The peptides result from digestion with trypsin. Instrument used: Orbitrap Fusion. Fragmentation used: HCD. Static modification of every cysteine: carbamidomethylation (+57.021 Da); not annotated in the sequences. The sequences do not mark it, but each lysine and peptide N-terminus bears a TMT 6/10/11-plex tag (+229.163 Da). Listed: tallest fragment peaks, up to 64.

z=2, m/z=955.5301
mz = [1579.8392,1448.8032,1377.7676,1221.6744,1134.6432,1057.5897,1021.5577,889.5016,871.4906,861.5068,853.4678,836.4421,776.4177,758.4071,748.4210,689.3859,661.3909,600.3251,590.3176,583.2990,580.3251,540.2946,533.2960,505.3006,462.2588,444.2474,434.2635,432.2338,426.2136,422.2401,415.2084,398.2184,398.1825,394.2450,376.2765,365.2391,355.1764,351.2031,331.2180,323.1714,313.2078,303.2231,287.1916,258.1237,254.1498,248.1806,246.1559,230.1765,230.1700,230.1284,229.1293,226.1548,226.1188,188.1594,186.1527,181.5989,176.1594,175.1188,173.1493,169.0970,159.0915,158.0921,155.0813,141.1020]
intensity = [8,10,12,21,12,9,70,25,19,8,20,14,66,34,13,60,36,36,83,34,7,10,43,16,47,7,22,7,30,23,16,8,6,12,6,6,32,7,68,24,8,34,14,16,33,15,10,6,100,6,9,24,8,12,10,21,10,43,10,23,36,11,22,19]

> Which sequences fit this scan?
* TMAGVSLPAPGVPAWAR: 99%

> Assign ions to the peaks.
175.1188 is y(1)+ | 246.1559 is y(2)+ | 432.2338 is y(3)+ | 600.3251 is y(5)+ | 853.4678 is y(8)+ | 1021.5577 is y(10)+ | 1134.6432 is y(11)+ | 1221.6744 is y(12)+ | 1377.7676 is y(14)+ | 1448.8032 is y(15)+ | 1579.8392 is y(16)+ | 331.2180 is b(1)+ | 462.2588 is b(2)+ | 533.2960 is b(3)+ | 590.3176 is b(4)+ | 689.3859 is b(5)+ | 776.4177 is b(6)+ | 889.5016 is b(7)+ | 1057.5897 is b(9)+ | 158.0921 is y(1)-NH3+ | 229.1293 is y(2)-NH3+ | 415.2084 is y(3)-NH3+ | 583.2990 is y(5)-NH3+ | 836.4421 is y(8)-NH3+ | 444.2474 is b(2)-H2O+ | 758.4071 is b(6)-H2O+ | 871.4906 is b(7)-H2O+ | 303.2231 is a(1)+ | 434.2635 is a(2)+ | 505.3006 is a(3)+ | 661.3909 is a(5)+ | 748.4210 is a(6)+ | 861.5068 is a(7)+ | 141.1020 is internal-PA-CO | 155.0813 is internal-PG | 169.0970 is internal-PA | 226.1188 is internal-APG | 230.1284 is internal-AW-CO | 254.1498 is internal-PGV | 258.1237 is internal-AW | 323.1714 is internal-PAPG | 351.2031 is internal-PGVP | 355.1764 is internal-PAW | 422.2401 is internal-PAPGV | 426.2136 is internal-PAWA | 159.0915 is immonium W | 230.1700 is whole tag

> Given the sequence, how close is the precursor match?
Calc. m/z 955.5296, error +0.5 ppm.

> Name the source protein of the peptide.
Male-enhanced antigen 1 (Mea1, Q5FVH7), residues 133 to 149.

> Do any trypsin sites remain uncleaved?
Count: 0.